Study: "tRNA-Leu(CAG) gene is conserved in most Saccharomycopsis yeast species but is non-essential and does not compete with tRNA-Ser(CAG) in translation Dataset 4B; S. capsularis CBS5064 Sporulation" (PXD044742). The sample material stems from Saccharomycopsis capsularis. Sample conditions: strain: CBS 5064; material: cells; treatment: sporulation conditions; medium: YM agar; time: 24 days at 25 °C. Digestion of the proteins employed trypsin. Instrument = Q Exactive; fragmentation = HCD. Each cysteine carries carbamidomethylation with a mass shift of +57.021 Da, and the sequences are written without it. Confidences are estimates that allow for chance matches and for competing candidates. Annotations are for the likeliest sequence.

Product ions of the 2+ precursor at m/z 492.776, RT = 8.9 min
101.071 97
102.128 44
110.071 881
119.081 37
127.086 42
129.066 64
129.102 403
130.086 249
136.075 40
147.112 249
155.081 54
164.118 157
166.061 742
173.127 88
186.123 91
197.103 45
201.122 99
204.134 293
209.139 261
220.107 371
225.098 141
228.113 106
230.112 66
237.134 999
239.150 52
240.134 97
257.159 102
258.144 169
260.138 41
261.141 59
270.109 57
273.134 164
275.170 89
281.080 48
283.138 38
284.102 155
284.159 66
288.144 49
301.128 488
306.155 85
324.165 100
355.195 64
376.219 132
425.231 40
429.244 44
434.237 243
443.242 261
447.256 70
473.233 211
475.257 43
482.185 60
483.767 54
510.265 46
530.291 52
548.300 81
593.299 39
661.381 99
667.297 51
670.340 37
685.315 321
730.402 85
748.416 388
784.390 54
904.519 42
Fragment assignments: 147.112 y1; 275.170 y2; 376.219 y3; 447.256 y4; 548.300 y5; 661.381 y6; 748.416 y7; 443.242 y8^2; 237.134 b2; 324.165 b3; 129.102 y1-18; 130.086 y1-17; 257.159 y2-18; 258.144 y2-17; 429.244 y4-18; 530.291 y5-18; 730.402 y7-18; 434.237 y8-18^2; 306.155 b3-18; 209.139 a2; 483.767 parent-18^2; 173.127 internal SI-28; 197.103 internal HS-28; 201.122 internal SI; 225.098 internal HS; 230.112 internal TQ; 101.071 imm. Q; 110.071 imm. H
Match: VHSITATQK (near certain)
PTMs: none
Calculated mass: 983.5400 Da
Bonds covered: 8 of 8
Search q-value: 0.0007
From protein: Glyceraldehyde-3-phosphate dehydrogenase (DASC09_001690, A0AAV5QDP2)